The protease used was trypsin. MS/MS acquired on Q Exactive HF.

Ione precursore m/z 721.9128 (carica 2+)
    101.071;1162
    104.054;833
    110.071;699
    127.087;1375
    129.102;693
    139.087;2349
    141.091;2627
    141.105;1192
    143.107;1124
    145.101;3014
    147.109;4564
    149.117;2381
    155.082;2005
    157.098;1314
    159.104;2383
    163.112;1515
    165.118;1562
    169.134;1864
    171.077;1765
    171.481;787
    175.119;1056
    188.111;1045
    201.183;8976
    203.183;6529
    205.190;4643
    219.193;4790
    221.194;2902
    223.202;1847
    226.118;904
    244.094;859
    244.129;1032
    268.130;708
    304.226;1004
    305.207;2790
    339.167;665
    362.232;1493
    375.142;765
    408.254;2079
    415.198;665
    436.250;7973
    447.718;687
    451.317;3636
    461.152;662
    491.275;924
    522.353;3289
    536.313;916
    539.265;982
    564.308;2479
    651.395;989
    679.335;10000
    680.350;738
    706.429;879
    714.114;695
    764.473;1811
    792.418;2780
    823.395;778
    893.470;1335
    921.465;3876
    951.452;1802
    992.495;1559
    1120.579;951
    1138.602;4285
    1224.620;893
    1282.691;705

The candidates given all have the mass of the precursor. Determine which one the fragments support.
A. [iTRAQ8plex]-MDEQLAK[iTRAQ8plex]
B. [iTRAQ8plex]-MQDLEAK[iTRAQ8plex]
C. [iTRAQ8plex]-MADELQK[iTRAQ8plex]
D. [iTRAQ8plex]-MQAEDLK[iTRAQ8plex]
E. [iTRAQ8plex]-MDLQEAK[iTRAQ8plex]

B: [iTRAQ8plex]-MQDLEAK[iTRAQ8plex].

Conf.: 99%
Interpreted peaks: 101.071 (imm Q), 104.054 (imm M), 408.254 (a1), 436.250 (b1), 451.317 (y1), 522.353 (y2), 536.313 (a2), 564.308 (b2), 651.395 (y3), 679.335 (b3), 764.473 (y4), 792.418 (b4), 893.470 (a5), 921.465 (b5), 992.495 (b6)